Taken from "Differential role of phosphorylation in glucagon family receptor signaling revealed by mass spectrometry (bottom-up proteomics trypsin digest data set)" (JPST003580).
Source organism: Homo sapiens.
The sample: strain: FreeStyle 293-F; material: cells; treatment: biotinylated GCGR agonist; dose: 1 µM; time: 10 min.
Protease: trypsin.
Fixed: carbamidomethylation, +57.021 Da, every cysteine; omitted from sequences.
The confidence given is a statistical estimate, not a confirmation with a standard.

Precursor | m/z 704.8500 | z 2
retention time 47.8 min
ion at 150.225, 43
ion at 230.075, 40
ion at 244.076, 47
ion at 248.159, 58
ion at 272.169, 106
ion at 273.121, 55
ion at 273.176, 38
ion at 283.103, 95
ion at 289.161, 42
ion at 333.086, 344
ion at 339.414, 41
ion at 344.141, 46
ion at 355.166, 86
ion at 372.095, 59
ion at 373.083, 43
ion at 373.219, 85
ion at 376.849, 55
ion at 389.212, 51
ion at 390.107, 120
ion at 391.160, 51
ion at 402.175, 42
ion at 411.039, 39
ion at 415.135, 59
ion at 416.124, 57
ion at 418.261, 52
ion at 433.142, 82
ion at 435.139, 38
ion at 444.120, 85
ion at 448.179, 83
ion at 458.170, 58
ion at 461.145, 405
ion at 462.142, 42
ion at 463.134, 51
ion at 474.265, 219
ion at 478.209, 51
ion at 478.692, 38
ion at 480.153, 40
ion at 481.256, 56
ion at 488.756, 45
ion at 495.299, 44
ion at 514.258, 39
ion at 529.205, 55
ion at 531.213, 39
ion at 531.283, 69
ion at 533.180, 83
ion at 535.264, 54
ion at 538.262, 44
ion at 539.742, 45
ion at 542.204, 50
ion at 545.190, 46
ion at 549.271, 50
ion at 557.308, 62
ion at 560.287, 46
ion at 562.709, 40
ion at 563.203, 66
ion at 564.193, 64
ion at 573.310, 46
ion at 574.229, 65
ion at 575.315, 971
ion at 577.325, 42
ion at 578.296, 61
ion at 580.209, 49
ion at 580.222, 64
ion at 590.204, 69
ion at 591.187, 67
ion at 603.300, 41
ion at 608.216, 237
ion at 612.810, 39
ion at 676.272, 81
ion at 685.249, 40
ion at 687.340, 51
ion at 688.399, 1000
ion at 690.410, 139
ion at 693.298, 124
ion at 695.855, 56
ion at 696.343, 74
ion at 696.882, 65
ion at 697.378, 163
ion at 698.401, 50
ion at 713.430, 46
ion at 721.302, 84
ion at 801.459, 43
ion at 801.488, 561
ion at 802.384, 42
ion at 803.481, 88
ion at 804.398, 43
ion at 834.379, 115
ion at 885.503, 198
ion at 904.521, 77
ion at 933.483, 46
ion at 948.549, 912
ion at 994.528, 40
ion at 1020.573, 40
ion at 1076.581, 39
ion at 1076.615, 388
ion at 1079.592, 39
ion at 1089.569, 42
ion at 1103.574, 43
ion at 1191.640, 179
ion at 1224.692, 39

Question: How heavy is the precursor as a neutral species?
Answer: With 1.00728 as the proton mass, (m/z − 1.00728) × 2 = 1407.685 Da.

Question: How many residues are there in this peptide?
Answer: It contains 13 residues.

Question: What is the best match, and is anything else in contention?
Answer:
#1 CGDGAFLLTTTPR - 0.99

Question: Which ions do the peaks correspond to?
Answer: {"y2": 272.17, "b3": 333.09, "b4-H2O": 372.10, "y3": 373.22, "b4": 390.11, "internal DGAF": 391.16, "b5": 461.15, "y4": 474.27, "y5-H2O": 557.31, "y5": 575.32, "a6": 580.22, "b6-H2O": 590.20, "b6": 608.22, "y6": 688.40, "a7": 693.30, "precursor-H2O++": 695.86, "precursor-NH3++": 696.34, "b7": 721.30, "y7": 801.49, "b8": 834.38, "y8": 948.55, "y10": 1076.62, "y11": 1191.64}